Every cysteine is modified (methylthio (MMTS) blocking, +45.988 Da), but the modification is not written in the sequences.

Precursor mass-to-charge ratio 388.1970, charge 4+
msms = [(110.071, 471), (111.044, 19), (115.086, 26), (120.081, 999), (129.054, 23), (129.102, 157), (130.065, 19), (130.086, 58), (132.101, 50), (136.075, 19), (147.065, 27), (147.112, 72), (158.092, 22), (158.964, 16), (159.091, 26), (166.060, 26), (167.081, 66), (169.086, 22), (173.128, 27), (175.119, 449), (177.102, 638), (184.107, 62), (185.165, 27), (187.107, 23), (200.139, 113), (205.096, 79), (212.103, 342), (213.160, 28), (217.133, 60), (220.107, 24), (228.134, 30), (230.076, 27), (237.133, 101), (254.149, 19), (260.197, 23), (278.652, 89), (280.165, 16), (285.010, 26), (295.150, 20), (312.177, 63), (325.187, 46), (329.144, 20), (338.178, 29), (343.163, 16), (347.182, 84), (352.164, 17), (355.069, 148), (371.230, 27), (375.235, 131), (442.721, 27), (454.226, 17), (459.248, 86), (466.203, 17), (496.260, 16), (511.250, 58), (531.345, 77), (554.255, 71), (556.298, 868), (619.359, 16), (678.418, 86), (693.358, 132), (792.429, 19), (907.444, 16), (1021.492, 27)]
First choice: GFPNINDVHPFHR (confidence 0.99)
Modifications: none
Mass error: +0.2 ppm
Explained intensity: 77%
Bonds covered: 9 of 12
Source protein: Nucleolar GTP-binding protein 1 (NOG1, Q02892)
Organism: Saccharomyces cerevisiae
Stretches of unproven order: G1-F2, P3-I5
Peak assignments: 110.071 is imm(H) | 120.081 is imm(F) | 158.092 is y1-17 | 175.119 is y1 | 177.102 is a2 | 184.107 is internal PN-28 | 200.139 is internal NI-28 | 205.096 is b2 | 212.103 is internal PN | 228.134 is internal NI | 230.076 is internal ND | 237.133 is internal VH | 278.652 is y4^2+ | 295.150 is y2-17 | 312.177 is y2 | 325.187 is internal PNI | 329.144 is internal NDV | 347.182 is y5^2+ | 454.226 is y7^2+ | 459.248 is y3 | 466.203 is internal NDVH | 511.250 is y8^2+ | 554.255 is internal PNIND | 556.298 is y4 | 693.358 is y5 | 792.429 is y6 | 907.444 is y7 | 1021.492 is y8

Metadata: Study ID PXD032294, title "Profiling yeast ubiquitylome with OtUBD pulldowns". Organism(s): Saccharomyces cerevisiae. Conditions of this sample: material: whole cell lysate, affinity pulldown eluate; medium: YPD; time: mid-exponential phase. Protease for the digest: trypsin. The instrument was Q Exactive.